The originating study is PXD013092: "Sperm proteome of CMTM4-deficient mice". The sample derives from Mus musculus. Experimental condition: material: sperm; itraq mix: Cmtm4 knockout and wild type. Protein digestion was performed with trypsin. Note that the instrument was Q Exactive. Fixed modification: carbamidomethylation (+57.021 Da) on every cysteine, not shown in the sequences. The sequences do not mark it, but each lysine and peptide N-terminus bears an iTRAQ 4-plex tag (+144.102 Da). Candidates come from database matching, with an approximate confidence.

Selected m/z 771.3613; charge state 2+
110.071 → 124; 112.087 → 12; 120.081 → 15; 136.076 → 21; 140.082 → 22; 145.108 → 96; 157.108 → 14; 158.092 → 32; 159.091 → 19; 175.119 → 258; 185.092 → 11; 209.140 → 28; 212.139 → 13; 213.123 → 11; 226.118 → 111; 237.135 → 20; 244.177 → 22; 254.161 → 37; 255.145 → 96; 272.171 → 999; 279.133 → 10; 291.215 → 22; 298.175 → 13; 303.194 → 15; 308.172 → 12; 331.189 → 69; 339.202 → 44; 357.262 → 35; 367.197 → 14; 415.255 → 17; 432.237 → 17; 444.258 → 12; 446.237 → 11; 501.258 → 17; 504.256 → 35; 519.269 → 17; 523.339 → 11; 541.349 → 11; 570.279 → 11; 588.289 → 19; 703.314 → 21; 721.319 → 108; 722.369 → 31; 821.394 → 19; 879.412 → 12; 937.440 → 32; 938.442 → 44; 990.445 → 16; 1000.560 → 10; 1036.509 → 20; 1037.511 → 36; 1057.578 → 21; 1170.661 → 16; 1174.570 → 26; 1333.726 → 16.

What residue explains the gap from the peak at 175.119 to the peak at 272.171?
The separation is 97.052, consistent with proline (P) at residue mass 97.053.

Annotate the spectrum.
y1 +R 175.12
y2 +P 272.17
y6 821.39
b1 +W 331.19
b2 +T 432.24
b3 +S 519.27
y1-H2O 157.11
y1-NH3 158.09
y2-H2O 254.16
y2-NH3 255.15
b3-H2O 501.26
b4-H2O 588.29
b5-H2O 703.31
b7-H2O 990.45
a1 303.19
imm R-NH3 112.09
imm F 120.08
imm W 159.09
tag ion 145.11

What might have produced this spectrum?
- WTSSDWTFDPR [99%]